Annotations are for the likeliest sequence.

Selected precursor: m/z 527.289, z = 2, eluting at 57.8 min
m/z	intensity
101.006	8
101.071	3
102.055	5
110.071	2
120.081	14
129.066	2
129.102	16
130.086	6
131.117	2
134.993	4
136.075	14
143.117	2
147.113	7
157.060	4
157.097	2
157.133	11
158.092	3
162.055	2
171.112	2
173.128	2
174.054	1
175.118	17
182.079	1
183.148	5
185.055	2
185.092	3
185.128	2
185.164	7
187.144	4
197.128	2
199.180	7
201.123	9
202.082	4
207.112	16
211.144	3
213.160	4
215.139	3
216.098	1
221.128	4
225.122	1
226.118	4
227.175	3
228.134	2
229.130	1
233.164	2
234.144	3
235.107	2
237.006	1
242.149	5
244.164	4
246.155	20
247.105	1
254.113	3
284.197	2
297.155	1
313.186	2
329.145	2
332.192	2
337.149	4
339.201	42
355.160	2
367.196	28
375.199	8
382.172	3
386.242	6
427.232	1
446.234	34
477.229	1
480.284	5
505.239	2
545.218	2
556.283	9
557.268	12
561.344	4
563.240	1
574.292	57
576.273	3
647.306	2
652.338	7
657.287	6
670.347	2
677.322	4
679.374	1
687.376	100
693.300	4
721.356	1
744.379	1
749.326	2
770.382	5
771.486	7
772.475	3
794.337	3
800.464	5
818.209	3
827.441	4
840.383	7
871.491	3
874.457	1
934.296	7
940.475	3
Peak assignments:
175.118 y1+ +R
246.155 y2+ +A
375.199 y3+ +E
446.234 y4+ +A
574.292 y5+ +Q
687.376 y6+ +L
800.464 y7+ +I
871.491 y8+ +A
254.113 b3+ +[Gln->pyro-Glu]-QAA
367.196 b4+ +I
480.284 b5+ +L
679.374 b7+ +QA
158.092 y1-NH3+
229.130 y2-NH3+
556.283 y5-H2O+
557.268 y5-NH3+
670.347 y6-NH3+
226.118 a3+
339.201 a4+
157.133 int(AI-CO)
185.128 int(AI)
199.180 int(IL-CO)
227.175 int(IL)
242.149 int(LQ)
313.186 int(LQA)
329.145 int(QAE)
101.071 Imm-Q
102.055 Imm-E
Proposed peptide: [Gln->pyro-Glu]-QAAILQAEAR - very high
Modifications: cyclisation to pyroglutamate on the N-terminus; Chemical formula: C45H76N14O15; Monoisotopic mass: 1052.5615 Da; Matched intensity: 58%; Bonds covered: 8 of 9; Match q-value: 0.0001; Organism: Vibrio cholerae; Precursor neutral mass: 1052.563 Da; Order not fixed by the main ion series: Q1-A2

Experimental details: organism=Vibrio cholerae O1 biovar El Tor str. N16961. Recorded for this sample: material: cell lysate immunoprecipitate; genotype: wild type with empty vector control; treatment: anti-FLAG pull-down; medium: LB; time: mid-log phase. The protease used was trypsin. Instrument = Q Exactive Plus; fragmentation = HCD.